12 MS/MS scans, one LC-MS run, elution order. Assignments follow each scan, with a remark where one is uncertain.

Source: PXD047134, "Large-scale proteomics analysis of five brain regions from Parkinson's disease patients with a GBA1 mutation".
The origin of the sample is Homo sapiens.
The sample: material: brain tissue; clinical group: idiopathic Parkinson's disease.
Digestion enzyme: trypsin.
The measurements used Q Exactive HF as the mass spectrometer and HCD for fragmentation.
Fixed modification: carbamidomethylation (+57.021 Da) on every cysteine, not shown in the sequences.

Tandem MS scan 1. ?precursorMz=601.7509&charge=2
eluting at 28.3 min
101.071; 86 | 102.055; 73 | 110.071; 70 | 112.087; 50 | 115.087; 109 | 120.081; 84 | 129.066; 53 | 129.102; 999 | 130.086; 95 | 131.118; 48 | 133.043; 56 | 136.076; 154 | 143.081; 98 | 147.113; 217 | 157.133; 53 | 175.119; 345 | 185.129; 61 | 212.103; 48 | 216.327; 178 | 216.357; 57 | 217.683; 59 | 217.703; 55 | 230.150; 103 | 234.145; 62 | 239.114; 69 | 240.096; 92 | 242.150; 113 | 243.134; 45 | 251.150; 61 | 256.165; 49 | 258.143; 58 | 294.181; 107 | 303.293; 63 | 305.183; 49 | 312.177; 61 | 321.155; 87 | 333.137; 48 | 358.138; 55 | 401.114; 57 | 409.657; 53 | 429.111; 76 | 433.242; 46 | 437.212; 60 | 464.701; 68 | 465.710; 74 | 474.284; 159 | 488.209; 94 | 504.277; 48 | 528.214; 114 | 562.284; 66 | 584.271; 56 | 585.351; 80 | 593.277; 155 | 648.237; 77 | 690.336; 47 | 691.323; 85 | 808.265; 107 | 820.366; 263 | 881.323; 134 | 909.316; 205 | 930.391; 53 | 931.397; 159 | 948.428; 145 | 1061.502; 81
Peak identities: 102.055 (Imm-E) | 112.087 (Imm-R-NH3) | 120.081 (Imm-F) | 133.043 (Imm-C(cam)) | 294.181 (y2) | 488.209 (b4) | 648.237 (b5) | 808.265 (b6) | 881.323 (a7) | 909.316 (b7)
Candidates, best first:
1. SREDCCTKF [0.90]
Chemical formula: C47H75N15O18S2; Precursor error: +1.4 ppm; Backbone bonds with an ion: 4 of 8; Species: Homo sapiens
Likely co-fragmented peptide: AALQEEEQASK [z=2] - 143.081 (b2) | 147.113 (y1) | 234.145 (y2) | 256.165 (b3) | 305.183 (y3) | 433.242 (y4) | 562.284 (y5) | 691.323 (y6) | 820.366 (y7) | 948.428 (y8) | 1061.502 (y9)

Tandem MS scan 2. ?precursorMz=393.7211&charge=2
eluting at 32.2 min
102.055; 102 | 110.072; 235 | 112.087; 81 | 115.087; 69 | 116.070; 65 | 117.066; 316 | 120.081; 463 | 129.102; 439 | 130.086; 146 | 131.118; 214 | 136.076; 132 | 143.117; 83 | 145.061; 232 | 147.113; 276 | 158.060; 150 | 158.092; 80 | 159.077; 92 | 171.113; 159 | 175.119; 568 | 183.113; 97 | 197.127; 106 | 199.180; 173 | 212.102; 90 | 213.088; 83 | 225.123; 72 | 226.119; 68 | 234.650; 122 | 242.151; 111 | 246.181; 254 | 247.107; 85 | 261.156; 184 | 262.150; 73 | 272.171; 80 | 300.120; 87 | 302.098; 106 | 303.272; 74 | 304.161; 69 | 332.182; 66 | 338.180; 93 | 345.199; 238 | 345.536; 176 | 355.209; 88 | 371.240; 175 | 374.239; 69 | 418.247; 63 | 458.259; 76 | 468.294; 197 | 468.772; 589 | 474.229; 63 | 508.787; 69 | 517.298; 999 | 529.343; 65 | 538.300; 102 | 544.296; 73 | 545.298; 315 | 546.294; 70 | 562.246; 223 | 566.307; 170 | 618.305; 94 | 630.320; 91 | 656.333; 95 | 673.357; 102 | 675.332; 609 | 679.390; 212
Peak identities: 129.102 (y1-H2O) | 130.086 (y1-NH3) | 147.113 (y1) | 225.123 (b2-NH3) | 242.151 (b2) | 246.181 (y2) | 458.259 (y4) | 545.298 (y5) | 656.333 (y6-NH3) | 673.357 (y6)
Candidates, best first:
1. LQSPDVK [0.90]
Chemical formula: C34H59N9O12; Precursor error: -0.9 ppm; Backbone bonds with an ion: 5 of 6; Species: Homo sapiens

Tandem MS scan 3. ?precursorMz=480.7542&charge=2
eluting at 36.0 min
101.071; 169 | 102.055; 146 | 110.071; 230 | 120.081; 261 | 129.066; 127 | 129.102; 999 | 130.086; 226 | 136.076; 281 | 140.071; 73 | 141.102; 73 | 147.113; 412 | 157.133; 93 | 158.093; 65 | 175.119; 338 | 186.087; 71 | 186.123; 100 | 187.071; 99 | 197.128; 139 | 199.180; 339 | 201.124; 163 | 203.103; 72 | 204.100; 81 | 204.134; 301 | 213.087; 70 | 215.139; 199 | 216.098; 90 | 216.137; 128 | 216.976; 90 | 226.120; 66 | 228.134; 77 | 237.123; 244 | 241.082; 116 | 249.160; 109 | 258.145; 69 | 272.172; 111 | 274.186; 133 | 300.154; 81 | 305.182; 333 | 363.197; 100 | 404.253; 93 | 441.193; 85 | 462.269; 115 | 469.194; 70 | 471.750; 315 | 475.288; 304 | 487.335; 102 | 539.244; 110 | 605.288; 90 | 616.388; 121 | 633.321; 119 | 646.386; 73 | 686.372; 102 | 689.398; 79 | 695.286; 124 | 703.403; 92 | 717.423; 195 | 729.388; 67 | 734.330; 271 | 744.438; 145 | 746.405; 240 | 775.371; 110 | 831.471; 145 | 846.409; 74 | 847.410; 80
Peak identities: 101.071 (a1) | 102.055 (Imm-E) | 129.102 (y1-H2O) | 130.086 (y1-NH3) | 147.113 (y1) | 186.123 (y2-H2O) | 204.134 (y2) | 241.082 (b2-NH3) | 258.145 (internal-VTG) | 300.154 (internal-DIA) | 305.182 (y3) | 404.253 (y4) | 469.194 (b4-NH3) | 471.750 (prec-H2O^2+) | 475.288 (y5) | 539.244 (b5-H2O) | 686.372 (y7-NH3) | 703.403 (y7)
Candidates, best first:
1. QEDIAVTGK [0.99]
Chemical formula: C40H69N11O16; Precursor error: +1.5 ppm; Backbone bonds with an ion: 6 of 8; Species: Homo sapiens

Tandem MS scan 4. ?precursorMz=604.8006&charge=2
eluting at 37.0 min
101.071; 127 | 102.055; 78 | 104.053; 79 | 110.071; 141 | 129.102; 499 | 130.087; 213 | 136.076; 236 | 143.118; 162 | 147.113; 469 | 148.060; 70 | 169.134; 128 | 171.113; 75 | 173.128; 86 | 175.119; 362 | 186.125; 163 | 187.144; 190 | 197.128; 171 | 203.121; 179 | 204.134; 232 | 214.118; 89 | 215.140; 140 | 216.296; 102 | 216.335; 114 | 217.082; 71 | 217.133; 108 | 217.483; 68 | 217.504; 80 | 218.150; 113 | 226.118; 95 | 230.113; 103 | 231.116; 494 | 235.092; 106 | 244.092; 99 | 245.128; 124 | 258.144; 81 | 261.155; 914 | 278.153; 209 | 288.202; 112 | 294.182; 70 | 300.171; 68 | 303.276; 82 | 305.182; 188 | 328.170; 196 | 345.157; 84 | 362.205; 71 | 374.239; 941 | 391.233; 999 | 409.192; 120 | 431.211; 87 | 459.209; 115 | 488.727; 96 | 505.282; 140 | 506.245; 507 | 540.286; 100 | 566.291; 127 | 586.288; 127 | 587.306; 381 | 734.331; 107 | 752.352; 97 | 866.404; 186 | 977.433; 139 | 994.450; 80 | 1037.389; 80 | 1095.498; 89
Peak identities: 101.071 (Imm-Q) | 102.055 (Imm-E) | 129.102 (y1-H2O) | 130.087 (y1-NH3) | 147.113 (y1) | 187.144 (a2) | 197.128 (b2-H2O) | 215.140 (b2) | 362.205 (y3) | 488.727 (y9-H2O^2+) | 566.291 (y5) | 752.352 (y7) | 866.404 (y8) | 977.433 (y9-NH3) | 994.450 (y9) | 1095.498 (y10)
Candidates, best first:
1. ITQNGEGFNTK [0.99]
Chemical formula: C51H81N15O19; Precursor error: +2.8 ppm; Backbone bonds with an ion: 7 of 10; Species: Homo sapiens

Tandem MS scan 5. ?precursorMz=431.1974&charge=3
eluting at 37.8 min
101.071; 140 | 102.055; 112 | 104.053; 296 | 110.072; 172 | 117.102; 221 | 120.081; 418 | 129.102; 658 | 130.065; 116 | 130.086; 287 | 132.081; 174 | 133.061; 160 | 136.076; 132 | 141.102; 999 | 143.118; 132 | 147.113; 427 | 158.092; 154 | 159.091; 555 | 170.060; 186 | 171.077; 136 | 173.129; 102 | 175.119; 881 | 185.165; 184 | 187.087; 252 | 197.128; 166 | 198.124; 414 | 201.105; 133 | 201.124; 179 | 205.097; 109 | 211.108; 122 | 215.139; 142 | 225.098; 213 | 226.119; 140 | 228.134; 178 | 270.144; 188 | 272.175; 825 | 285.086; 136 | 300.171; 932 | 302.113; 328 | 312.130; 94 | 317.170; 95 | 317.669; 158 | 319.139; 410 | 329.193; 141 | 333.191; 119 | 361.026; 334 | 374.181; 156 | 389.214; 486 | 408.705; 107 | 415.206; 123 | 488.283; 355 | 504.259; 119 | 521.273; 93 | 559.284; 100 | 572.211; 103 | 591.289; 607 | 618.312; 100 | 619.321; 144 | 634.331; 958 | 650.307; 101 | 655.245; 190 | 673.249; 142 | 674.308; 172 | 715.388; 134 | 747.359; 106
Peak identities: 101.071 (Imm-Q) | 102.055 (Imm-E) | 104.053 (Imm-M) | 110.072 (Imm-H) | 129.102 (y1-H2O) | 130.086 (y1-NH3) | 147.113 (y1) | 225.098 (b2) | 312.130 (b3) | 389.214 (y4) | 488.283 (y5) | 572.211 (b5) | 619.321 (y6) | 655.245 (b6-H2O)
Candidates, best first:
1. SHSMETMVGGQK [0.99]
Chemical formula: C51H86N16O19S2; Precursor error: +0.6 ppm; Backbone bonds with an ion: 7 of 11; Species: Homo sapiens

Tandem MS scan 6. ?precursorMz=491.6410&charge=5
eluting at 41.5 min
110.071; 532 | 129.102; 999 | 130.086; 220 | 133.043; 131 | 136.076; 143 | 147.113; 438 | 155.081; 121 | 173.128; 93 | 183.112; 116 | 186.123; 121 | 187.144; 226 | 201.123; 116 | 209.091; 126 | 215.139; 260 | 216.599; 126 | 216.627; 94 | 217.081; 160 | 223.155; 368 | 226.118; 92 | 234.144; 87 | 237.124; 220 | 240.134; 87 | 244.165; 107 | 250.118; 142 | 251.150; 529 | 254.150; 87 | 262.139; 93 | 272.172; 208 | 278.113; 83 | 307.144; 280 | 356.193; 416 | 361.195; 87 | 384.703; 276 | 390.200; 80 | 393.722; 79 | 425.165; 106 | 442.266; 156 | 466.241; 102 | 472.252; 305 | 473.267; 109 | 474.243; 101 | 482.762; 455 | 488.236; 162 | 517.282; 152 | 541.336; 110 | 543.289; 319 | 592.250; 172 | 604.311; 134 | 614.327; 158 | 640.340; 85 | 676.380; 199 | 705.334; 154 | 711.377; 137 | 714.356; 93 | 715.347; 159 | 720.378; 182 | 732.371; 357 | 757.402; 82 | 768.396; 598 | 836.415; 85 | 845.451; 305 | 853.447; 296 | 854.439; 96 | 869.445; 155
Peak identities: 129.102 (y1-H2O) | 130.086 (y1-NH3) | 147.113 (y1) | 183.112 (a2) | 262.139 (y2) | 393.722 (y7^2+) | 488.236 (y4)
Candidates, best first:
1. (-17.03)-QVEKNDDDQKIEQDGIKPEDK [0.60]
Likely co-fragmented peptide: LTGPAAAEPR [z=2] - 215.139 (b2) | 272.172 (y2) | 472.252 (y4) | 543.289 (y5) | 614.327 (y6) | 711.377 (y7) | 768.396 (y8) | 869.445 (y9)

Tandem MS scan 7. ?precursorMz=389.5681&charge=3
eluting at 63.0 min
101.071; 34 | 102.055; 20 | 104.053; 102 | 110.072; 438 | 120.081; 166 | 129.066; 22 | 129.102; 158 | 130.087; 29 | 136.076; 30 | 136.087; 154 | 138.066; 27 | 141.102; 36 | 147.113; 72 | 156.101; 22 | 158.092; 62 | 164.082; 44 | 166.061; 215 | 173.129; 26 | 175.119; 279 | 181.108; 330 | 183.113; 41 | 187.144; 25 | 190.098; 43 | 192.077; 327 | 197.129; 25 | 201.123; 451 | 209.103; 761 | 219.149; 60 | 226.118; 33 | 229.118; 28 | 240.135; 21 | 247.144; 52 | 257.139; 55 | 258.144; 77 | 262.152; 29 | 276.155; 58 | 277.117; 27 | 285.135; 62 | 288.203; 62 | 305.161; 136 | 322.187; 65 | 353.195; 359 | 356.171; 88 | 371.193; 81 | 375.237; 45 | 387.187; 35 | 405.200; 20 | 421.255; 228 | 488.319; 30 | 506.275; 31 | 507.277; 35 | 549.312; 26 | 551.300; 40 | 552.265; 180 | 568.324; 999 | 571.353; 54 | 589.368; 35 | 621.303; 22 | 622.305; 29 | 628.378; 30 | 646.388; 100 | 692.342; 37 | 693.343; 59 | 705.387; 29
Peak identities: 101.071 (Imm-Q) | 102.055 (Imm-E) | 158.092 (y1-NH3) | 175.119 (y1) | 240.135 (b2-H2O) | 258.144 (b2) | 288.203 (y2) | 571.353 (y5)
Candidates, best first:
1. KEPIQPSVLR [0.90]
Chemical formula: C52H91N15O15; Precursor error: +0.5 ppm; Backbone bonds with an ion: 4 of 9; Species: Homo sapiens

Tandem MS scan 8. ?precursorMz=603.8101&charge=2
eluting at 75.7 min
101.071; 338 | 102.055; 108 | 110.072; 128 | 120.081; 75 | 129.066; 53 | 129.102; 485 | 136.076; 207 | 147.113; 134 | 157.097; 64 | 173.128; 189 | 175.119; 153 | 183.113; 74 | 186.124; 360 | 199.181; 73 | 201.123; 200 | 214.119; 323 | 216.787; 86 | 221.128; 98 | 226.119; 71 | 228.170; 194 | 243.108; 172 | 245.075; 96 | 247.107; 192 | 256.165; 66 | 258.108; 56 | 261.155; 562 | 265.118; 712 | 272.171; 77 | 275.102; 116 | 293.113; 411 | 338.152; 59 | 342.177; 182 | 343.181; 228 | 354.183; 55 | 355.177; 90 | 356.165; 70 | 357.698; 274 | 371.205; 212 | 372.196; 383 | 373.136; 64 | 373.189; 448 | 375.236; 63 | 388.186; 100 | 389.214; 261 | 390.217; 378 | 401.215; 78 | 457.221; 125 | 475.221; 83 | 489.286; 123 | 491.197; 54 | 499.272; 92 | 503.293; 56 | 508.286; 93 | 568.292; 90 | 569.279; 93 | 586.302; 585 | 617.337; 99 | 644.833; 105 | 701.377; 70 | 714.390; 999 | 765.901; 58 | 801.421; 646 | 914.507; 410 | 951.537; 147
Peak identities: 101.071 (Imm-Q) | 102.055 (a1) | 136.076 (Imm-Y) | 175.119 (y1) | 265.118 (a2) | 275.102 (b2-H2O) | 293.113 (b2) | 357.698 (y6^2+) | 375.236 (y3) | 388.186 (b3-H2O) | 401.215 (y7^2+) | 475.221 (b4-H2O) | 503.293 (y4) | 617.337 (y5) | 714.390 (y6) | 801.421 (y7) | 914.507 (y8)
Candidates, best first:
1. EYLSPNQLSR [0.99]
Chemical formula: C52H83N15O18; Precursor error: +1.3 ppm; Backbone bonds with an ion: 7 of 9; Species: Homo sapiens

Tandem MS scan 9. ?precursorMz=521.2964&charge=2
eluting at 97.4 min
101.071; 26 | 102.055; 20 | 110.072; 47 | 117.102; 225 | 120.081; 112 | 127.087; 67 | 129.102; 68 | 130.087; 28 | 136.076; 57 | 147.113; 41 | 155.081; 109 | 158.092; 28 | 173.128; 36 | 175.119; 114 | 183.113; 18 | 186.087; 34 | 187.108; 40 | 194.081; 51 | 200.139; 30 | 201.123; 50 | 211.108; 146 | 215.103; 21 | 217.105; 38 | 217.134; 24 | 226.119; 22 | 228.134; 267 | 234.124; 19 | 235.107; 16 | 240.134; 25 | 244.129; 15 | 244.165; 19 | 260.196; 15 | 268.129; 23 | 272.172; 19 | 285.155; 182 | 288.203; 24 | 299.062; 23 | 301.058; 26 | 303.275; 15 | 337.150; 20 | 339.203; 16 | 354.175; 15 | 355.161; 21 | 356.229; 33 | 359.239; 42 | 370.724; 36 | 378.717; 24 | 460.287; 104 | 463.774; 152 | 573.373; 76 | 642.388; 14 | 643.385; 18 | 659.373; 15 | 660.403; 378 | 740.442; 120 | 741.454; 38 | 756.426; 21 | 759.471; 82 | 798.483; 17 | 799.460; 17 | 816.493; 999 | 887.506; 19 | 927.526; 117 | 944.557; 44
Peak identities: 101.071 (Imm-Q) | 120.081 (Imm-F) | 127.087 (a2) | 155.081 (b2) | 158.092 (y1-NH3) | 175.119 (y1) | 370.724 (y6^2+) | 643.385 (y5) | 740.442 (y6) | 887.506 (y7)
Candidates, best first:
1. GPFPQQLVR [0.90]
Chemical formula: C48H76N14O12; Precursor error: +1.5 ppm; Backbone bonds with an ion: 4 of 8; Species: Homo sapiens

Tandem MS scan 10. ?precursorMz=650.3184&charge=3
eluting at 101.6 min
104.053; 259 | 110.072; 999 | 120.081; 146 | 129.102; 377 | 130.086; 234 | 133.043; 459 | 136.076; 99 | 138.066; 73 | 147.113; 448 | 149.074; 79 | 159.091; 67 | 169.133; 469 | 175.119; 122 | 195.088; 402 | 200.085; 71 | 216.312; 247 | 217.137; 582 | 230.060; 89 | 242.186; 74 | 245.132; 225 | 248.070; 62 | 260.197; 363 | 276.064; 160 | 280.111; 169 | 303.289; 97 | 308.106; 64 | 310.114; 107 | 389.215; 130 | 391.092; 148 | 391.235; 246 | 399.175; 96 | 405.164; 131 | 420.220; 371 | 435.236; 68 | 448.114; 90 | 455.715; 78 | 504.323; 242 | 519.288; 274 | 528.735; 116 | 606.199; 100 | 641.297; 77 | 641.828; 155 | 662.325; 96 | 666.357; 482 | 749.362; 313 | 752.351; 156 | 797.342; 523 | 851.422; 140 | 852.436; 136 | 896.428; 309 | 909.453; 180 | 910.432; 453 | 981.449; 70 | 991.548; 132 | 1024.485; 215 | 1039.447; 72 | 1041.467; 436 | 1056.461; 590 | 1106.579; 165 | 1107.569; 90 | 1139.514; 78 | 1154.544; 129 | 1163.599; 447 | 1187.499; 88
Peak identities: 110.072 (Imm-H) | 120.081 (Imm-F) | 136.076 (Imm-Y) | 175.119 (y1) | 435.236 (y3) | 641.297 (b5) | 752.351 (y6) | 851.422 (y7) | 981.449 (b8-H2O)
Candidates, best first:
1. DHLFQQETVVTSEPYR [0.90]
Chemical formula: C86H129N23O29; Precursor error: +0.4 ppm; Backbone bonds with an ion: 5 of 15; Species: Homo sapiens
Likely co-fragmented peptide: CDDGWFVGTSR [z=2] - 276.064 (b2) | 391.092 (b3) | 420.220 (y4) | 448.114 (b4) | 519.288 (y5) | 666.357 (y6) | 852.436 (y7) | 909.453 (y8) | 1024.485 (y9) | 1139.514 (y10)

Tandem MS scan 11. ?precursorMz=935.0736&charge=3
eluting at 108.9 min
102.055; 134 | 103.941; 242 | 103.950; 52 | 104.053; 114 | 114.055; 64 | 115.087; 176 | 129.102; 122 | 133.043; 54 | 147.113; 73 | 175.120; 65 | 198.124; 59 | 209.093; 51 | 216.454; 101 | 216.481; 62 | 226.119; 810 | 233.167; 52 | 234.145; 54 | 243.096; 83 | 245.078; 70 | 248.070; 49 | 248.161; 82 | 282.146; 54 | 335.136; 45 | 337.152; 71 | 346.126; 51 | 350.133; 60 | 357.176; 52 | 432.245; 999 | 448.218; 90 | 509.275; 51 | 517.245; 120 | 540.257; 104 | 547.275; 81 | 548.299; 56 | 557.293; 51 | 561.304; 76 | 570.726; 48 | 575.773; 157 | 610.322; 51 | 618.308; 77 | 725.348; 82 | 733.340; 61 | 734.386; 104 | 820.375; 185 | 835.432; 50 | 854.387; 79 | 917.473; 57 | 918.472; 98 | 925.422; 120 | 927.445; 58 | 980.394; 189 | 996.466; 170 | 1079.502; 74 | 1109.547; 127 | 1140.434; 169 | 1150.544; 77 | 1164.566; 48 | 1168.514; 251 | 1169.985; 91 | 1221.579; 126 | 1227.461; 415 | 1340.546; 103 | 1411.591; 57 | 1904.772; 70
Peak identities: 102.055 (Imm-E) | 114.055 (b1) | 129.102 (y1-H2O) | 133.043 (Imm-C(cam)) | 147.113 (y1) | 243.096 (b2) | 248.161 (y2) | 282.146 (internal-PPS) | 346.126 (internal-TDE) | 432.245 (y4) | 509.275 (internal-PPSGGL) | 547.275 (y5) | 570.726 (y10^2+) | 618.308 (y6) | 733.340 (y7) | 820.375 (y8) | 980.394 (y9) | 1140.434 (y10) | 1168.514 (y23^2+) | 1227.461 (y11) | 1340.546 (y12) | 1411.591 (y13)
Candidates, best first:
1. (+42.01)-AEPQPPSGGLTDEAALSCCSDADPSTK [0.99]
Chemical formula: C113H179N31O48S2; Precursor error: +1.1 ppm; Backbone bonds with an ion: 15 of 26; Species: Homo sapiens

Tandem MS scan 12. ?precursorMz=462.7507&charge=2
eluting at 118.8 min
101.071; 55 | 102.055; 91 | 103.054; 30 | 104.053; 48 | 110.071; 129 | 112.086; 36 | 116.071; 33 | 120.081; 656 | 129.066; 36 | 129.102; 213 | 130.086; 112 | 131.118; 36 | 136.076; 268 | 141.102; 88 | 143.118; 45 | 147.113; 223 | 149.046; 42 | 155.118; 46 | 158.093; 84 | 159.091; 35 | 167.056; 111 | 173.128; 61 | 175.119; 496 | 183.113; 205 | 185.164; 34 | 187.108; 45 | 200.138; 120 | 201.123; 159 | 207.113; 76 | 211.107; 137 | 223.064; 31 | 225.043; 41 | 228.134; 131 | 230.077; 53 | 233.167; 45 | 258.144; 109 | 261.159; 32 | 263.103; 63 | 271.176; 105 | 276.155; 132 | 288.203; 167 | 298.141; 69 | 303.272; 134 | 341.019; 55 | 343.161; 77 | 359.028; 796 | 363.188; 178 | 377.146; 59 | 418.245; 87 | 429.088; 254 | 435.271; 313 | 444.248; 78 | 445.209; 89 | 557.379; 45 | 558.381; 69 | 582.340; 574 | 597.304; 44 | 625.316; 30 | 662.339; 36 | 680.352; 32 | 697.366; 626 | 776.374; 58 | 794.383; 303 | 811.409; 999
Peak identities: 112.086 (Imm-R-NH3) | 120.081 (Imm-F) | 158.093 (y1-NH3) | 175.119 (y1) | 200.138 (a2) | 211.107 (b2-NH3) | 228.134 (b2) | 230.077 (internal-ND) | 233.167 (internal-FL-CO) | 261.159 (internal-FL) | 263.103 (internal-DF) | 271.176 (y2-NH3) | 288.203 (y2) | 343.161 (b3) | 377.146 (internal-NDF) | 418.245 (y3-NH3) | 435.271 (y3) | 582.340 (y4) | 697.366 (y5) | 794.383 (y6-NH3) | 811.409 (y6)
Candidates, best first:
1. INDFFLR [0.99]
Chemical formula: C44H65N11O11; Precursor error: +0.4 ppm; Backbone bonds with an ion: 6 of 6; Species: Homo sapiens